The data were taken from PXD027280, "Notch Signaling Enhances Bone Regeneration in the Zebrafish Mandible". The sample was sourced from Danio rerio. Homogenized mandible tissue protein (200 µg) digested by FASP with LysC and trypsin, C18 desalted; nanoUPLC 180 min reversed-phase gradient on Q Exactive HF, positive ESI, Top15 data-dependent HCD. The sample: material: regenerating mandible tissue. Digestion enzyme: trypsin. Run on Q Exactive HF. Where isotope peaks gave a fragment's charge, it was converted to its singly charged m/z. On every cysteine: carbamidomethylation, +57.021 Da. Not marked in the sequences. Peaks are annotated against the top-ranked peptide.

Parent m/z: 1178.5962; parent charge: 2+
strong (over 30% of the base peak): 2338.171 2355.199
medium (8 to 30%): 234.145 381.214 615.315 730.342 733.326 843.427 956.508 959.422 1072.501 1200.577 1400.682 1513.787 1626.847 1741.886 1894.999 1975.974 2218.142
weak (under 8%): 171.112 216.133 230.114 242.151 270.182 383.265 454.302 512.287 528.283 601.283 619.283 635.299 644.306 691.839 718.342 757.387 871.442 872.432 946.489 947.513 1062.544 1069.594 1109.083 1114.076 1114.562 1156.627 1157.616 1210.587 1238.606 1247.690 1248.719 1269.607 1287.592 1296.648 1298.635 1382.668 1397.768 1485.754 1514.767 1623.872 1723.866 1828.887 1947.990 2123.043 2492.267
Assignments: y2 +SK 234.145, y3 +F 381.214, y4 +F 528.283, y5 +S 615.315, y6 +D 730.342, y7 +L 843.427, y8 +L 956.508, y9 +L 1069.594, y10 +S 1156.627, y12 +LQ 1397.768, y14 +PE 1623.872, y16^2 +RN 947.513, y19^2 +AFD 1114.076, b5 619.283, b6 +N 733.326, b8 +PE 959.422, b9 +L 1072.501, b10 +Q 1200.577, b11 +S 1287.592, b11^2 644.306, b12 +L 1400.682, b13^2 +L 757.387, b14 +L 1626.847, b15 +D 1741.886, b15^2 871.442, b17 +SF 1975.974, b18 +F 2123.043, y2-H2O 216.133, b11-H2O^2 635.299, b12-H2O 1382.668, b12-H2O^2 691.839, b15-H2O 1723.866, a17 1947.990, internal-LQ 242.151
Potential peptides:
  EAFDRNPELQSLLLDSFFSK [secure]
Mods: none
Molecular formula: C107H162N26O34
Precursor mass error: +1.3 ppm
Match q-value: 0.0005
Protein match: 6-phosphogluconate dehydrogenase, decarboxylating (pgd, F1Q883)
Location: 406-425
Taxon: Danio rerio
Order taken from the database: A2-D4, P7-E8, S19-K20